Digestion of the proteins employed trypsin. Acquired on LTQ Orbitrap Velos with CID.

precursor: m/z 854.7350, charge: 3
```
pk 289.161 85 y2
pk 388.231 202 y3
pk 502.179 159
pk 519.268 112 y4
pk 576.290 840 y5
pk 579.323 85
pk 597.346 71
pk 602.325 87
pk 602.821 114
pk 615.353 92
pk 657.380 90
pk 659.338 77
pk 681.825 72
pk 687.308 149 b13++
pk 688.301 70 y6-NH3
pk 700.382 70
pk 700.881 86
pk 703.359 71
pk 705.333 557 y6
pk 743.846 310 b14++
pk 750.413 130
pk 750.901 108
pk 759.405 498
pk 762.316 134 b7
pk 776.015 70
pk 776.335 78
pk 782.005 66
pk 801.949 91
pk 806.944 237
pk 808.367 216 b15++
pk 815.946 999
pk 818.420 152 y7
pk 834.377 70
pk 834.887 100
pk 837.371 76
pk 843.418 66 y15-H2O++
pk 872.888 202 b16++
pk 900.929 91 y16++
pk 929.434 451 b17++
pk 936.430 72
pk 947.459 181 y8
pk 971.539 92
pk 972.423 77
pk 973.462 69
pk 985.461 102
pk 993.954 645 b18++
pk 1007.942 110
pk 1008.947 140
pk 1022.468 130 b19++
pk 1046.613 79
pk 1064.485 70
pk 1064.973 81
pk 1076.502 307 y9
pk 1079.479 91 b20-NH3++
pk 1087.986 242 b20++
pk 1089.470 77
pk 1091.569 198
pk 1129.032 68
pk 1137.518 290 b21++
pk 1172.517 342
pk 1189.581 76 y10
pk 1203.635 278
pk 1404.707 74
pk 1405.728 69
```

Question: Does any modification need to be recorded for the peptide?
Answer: No, nothing to report.

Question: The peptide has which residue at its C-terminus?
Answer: Arginine, i.e. R.

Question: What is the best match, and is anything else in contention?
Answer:
  FDFSHGAPITDGQIEEIEGMVNR (high, 99%)